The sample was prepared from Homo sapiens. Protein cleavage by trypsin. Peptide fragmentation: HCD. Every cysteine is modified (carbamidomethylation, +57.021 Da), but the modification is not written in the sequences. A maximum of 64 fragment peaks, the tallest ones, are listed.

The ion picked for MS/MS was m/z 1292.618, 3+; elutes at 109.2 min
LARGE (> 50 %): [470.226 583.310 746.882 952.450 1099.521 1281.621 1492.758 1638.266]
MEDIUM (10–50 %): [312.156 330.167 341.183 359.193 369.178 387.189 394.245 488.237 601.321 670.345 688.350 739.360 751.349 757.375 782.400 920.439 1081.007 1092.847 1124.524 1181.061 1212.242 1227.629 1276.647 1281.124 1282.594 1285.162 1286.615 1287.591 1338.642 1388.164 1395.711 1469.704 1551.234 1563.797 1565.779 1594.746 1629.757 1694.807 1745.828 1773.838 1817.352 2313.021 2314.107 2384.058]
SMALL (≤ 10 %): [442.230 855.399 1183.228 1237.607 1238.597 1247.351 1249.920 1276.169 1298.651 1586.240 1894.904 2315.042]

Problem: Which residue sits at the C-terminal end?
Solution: Residue: arginine (R).

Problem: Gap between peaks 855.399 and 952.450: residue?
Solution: The gap comes to 97.051. The residue that fits is proline (P), residue mass 97.053.

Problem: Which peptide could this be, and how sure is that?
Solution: (+42.01)-SISGTLSSYYVDSIISHESEDAPPAKFPSGQYASSR (prob. 0.99)

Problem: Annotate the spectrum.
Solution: b3-18 312.156 | b3 330.167 | a4 359.193 | b4-18 369.178 | b4 387.189 | int(PPAK) 394.245 | b5-18 470.226 | b5 488.237 | b6-18 583.310 | b6 601.321 | b7-18 670.345 | b7 688.350 | y14^2 746.882 | b8-18 757.375 | y15^2 782.400 | y8 855.399 | b9-18 920.439 | y9 952.450 | y20^2 1081.007 | y10 1099.521 | y21^2 1124.524 | y22^2 1181.061 | y23^2 1237.607 | y24^2 1281.124 | y12-17 1281.621 | prec-18^3 1286.615 | y12 1298.651 | y25^2 1338.642 | y26^2 1388.164 | y13 1395.711 | y27^2 1469.704 | y14 1492.758 | y28^2 1551.234 | y15 1563.797 | y29-17^2 1586.240 | y29^2 1594.746 | y30-17^2 1629.757 | y30^2 1638.266 | y31^2 1694.807 | y33^2 1773.838 | y34^2 1817.352 | y18 1894.904

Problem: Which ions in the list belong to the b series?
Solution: b3, b4, b5, b6 and b7.